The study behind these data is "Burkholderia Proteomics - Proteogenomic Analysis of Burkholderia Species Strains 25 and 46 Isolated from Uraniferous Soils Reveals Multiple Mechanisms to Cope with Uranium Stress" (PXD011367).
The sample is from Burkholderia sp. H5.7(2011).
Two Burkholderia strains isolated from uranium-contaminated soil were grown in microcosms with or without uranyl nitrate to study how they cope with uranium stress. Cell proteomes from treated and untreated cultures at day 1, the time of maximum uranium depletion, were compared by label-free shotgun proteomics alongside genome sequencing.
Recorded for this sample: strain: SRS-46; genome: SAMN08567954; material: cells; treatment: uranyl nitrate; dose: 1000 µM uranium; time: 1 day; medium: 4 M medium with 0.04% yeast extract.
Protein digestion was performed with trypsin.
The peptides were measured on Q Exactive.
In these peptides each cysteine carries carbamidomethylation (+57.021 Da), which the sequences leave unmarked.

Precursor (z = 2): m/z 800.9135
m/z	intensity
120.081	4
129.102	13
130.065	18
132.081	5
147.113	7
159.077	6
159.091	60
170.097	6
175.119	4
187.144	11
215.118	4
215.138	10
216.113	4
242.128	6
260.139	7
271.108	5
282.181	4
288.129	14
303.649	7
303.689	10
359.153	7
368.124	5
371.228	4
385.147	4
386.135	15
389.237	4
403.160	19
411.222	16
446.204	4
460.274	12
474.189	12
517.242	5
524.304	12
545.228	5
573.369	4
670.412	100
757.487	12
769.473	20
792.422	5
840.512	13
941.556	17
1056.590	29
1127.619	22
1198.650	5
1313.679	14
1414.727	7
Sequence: WTDAADTAVPLAELK
ID confidence: secure
Elemental formula: C72H113N17O24
Matched intensity: 75%
Cleavages seen: 13 of 14
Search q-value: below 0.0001
Neutral mass: 1599.812 Da
Fragment annotation:
120.081	4	?
129.102	13	y1-H2O+
130.065	18	?
132.081	5	?
147.113	7	y1+
159.077	6	?
159.091	60	imm W
170.097	6	?
175.119	4	?
187.144	11	?
215.118	4	?
215.138	10	?
216.113	4	?
242.128	6	?
260.139	7	a2+
271.108	5	?
282.181	4	internal-PLA
288.129	14	b2+
303.649	7	?
303.689	10	?
359.153	7	internal-TDAA
368.124	5	?
371.228	4	y3-H2O+
385.147	4	b3-H2O+
386.135	15	?
389.237	4	y3+
403.160	19	b3+
411.222	16	internal-PLAE
446.204	4	?
460.274	12	y4+
474.189	12	b4+
517.242	5	?
524.304	12	internal-PLAEL
545.228	5	b5+
573.369	4	y5+
670.412	100	y6+
757.487	12	?
769.473	20	y7+
792.422	5	?
840.512	13	y8+
941.556	17	y9+
1056.590	29	y10+
1127.619	22	y11+
1198.650	5	y12+
1313.679	14	y13+
1414.727	7	y14+